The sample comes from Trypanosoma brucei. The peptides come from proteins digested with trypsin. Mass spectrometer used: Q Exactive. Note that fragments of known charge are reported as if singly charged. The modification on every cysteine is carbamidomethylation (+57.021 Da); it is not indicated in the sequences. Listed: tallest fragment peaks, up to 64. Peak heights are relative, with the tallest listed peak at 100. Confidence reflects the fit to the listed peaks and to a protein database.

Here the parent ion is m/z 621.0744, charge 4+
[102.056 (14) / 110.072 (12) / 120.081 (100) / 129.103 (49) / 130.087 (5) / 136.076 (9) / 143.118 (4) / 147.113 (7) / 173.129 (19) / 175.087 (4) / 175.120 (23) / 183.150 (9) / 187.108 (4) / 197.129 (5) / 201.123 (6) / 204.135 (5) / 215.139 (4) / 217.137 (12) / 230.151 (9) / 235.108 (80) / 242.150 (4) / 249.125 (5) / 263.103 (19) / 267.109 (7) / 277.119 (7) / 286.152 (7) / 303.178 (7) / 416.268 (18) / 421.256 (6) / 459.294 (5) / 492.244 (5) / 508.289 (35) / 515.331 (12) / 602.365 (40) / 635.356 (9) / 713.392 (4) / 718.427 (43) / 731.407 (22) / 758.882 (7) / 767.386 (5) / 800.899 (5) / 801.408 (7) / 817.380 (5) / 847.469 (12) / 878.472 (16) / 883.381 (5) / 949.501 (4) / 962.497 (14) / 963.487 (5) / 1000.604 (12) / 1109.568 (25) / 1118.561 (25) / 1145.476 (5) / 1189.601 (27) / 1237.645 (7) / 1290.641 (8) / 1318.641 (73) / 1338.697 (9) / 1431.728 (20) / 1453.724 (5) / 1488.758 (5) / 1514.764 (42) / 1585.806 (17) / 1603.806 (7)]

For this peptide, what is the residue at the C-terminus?
Arginine, i.e. R.

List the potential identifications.
HEDERPLIQAELTAFESVIQR (prob. 99%)

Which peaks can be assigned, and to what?
175.12 -> y1; 303.18 -> y2; 416.27 -> y3; 515.33 -> y4; 602.37 -> y5; 731.41 -> y6; 878.47 -> y7; 949.50 -> y8; 267.11 -> b2; 1118.56 -> b9; 1189.60 -> b10; 1318.64 -> b11; 1431.73 -> b12; 1603.81 -> b14; 286.15 -> y2-NH3; 713.39 -> y6-H2O; 1514.76 -> b13-H2O; 1585.81 -> b14-H2O; 1290.64 -> a11; 187.11 -> int(SV); 197.13 -> int(LT-H2O); 215.14 -> int(LT); 242.15 -> int(IQ); 249.13 -> int(FE-CO); 277.12 -> int(FE); 102.06 -> imm. E; 110.07 -> imm. H; 120.08 -> imm. F

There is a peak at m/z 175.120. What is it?
What appears at m/z 175.120 is y1, namely the last residue (R), charge 1+.